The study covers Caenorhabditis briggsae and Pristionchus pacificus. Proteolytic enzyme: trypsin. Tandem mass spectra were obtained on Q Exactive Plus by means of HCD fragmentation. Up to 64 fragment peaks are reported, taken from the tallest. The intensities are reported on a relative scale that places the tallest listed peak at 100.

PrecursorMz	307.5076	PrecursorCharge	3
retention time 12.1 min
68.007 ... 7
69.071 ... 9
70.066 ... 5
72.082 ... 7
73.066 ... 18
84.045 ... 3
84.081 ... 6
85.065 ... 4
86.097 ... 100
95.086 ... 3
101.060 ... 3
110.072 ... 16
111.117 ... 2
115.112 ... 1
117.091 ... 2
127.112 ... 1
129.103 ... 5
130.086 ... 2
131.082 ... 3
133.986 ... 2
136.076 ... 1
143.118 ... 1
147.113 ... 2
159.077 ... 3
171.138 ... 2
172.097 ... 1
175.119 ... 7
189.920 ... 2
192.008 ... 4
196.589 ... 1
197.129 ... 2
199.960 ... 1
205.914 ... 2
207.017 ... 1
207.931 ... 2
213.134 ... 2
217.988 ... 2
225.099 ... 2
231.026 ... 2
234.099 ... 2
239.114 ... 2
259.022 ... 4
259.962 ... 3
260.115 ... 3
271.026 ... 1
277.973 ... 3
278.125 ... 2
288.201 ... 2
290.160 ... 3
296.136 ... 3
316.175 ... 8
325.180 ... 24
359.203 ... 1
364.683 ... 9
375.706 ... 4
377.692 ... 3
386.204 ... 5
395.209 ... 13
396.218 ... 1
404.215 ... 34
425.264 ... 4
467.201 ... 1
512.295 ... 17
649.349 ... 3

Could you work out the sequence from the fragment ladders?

The precursor at m/z 307.5076 with charge 3+ has a neutral mass of 919.501 Da.

y ladder, read from the C-terminal end, beginning with water plus a proton (19.018):
y1 175.119: +156.101 = R
y2 288.201: +113.082 = L/I
y3 425.264: +137.063 = H
y4 512.295: +87.031 = S
y5 649.349: +137.054 = H
MH+ exceeds the last y ion by 271.16, corresponding to a stretch of undetermined residues

From these steps alone: [271.16 Da]HSHLR. I and L are not distinguished.

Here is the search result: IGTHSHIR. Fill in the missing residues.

271.16 Da is IGT, whose residues add up to 271.153.
Calculated mass 919.499 Da; observed 919.501 Da.

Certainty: high, 99%
Annotation:
- imm(L/I), 86.097
- imm(H), 110.072
- internal-GT-CO, 131.082
- a2, 143.118
- internal-GT, 159.077
- y1, 175.119
- y3++, 213.134
- internal-HS, 225.099
- internal-TH, 239.114
- internal-GTH-H2O, 278.125
- y2, 288.201
- internal-GTH, 296.136
- y5-H2O++, 316.175
- y5++, 325.180
- y6++, 375.706
- y7-H2O++, 395.209
- y7++, 404.215
- y3, 425.264
- y4, 512.295
- y5, 649.349